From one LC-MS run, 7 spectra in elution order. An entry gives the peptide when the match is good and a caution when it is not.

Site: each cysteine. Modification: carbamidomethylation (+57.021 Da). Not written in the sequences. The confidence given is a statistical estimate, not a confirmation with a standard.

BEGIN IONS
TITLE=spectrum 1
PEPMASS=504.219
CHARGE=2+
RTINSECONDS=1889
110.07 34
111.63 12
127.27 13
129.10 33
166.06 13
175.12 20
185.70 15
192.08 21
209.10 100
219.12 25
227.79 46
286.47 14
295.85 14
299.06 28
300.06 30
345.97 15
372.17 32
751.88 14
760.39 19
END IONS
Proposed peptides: no confident match
Precursor neutral mass: 1006.423 Da

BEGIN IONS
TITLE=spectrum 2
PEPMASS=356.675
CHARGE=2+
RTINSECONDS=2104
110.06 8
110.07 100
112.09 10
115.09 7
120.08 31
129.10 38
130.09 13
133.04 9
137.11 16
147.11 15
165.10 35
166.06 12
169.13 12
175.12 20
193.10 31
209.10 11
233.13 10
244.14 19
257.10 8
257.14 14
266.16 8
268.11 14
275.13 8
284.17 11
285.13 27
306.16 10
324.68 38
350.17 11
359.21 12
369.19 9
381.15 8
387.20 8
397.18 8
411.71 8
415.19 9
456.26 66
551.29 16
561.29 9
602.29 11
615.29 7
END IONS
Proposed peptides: unidentified
Precursor neutral mass: 711.335 Da

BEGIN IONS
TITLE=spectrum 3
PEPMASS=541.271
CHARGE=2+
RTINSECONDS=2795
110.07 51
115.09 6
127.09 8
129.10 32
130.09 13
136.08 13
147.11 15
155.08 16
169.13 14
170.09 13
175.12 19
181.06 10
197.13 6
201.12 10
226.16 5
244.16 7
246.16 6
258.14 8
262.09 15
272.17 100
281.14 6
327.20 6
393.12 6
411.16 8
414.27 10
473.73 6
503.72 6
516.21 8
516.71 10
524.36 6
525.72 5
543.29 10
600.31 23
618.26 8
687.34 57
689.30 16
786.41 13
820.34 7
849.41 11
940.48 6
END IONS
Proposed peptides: no peptide assigned
Precursor neutral mass: 1080.527 Da

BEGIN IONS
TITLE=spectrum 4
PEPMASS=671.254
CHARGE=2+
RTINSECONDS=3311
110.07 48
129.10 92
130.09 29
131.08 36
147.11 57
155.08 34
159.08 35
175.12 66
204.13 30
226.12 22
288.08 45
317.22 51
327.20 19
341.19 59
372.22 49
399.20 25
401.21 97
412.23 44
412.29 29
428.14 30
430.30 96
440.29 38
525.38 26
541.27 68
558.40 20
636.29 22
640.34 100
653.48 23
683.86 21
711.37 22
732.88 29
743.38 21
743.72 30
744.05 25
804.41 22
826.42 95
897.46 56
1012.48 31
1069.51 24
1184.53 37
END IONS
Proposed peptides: no confident match
Precursor neutral mass: 1340.493 Da

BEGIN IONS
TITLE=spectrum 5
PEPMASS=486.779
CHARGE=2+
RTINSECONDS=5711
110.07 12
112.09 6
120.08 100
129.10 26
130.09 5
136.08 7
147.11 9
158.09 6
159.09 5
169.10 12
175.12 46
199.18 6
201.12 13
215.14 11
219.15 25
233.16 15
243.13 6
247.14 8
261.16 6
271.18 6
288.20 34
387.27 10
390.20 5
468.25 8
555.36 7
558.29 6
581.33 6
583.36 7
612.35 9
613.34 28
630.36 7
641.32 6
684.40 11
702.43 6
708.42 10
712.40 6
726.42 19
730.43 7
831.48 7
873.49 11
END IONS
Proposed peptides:
1) VSREGGVLR [0.85]
2) other [0.15]
Mods: none
Protein: Inositol-3-phosphate synthase 1 (Isyna1, Q9JHU9)
Precursor neutral mass: 971.543 Da
Annotated peaks: y1 = 175.12 | y2 = 288.20 | b2-H2O = 169.10 | y8 = 873.49 | y3 = 387.27 | y6-H2O = 612.35 | y6 = 630.36 | y2-NH3 = 271.18 | y1-NH3 = 158.09 | Imm-R-NH3 = 112.09

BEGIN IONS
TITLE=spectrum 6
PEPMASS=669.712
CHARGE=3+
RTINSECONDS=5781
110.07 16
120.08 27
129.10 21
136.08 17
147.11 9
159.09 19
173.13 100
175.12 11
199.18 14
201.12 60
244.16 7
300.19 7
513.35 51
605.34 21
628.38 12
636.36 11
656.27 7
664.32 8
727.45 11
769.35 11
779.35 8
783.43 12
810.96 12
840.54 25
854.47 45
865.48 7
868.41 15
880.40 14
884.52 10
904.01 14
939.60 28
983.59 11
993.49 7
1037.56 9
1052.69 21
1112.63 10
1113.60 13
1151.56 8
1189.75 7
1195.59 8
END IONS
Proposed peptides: unknown
Precursor neutral mass: 2006.114 Da

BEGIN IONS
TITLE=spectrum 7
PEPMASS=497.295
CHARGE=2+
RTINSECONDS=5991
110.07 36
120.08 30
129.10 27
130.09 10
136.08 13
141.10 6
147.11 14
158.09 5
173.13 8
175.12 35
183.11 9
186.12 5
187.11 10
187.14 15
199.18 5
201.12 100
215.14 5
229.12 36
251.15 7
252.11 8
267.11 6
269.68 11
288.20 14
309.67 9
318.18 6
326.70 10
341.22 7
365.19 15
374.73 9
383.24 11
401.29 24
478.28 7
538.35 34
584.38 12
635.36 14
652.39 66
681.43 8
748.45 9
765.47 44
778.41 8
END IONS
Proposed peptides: none found
Precursor neutral mass: 992.575 Da

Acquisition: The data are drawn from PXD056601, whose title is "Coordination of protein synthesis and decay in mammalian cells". Origin (species): Mus musculus. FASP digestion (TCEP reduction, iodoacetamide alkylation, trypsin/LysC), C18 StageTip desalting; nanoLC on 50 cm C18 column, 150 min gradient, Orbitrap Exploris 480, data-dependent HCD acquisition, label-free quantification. Peptides were produced with trypsin as the protease. Peptides were fragmented with HCD and the spectra were recorded on Orbitrap Exploris 480.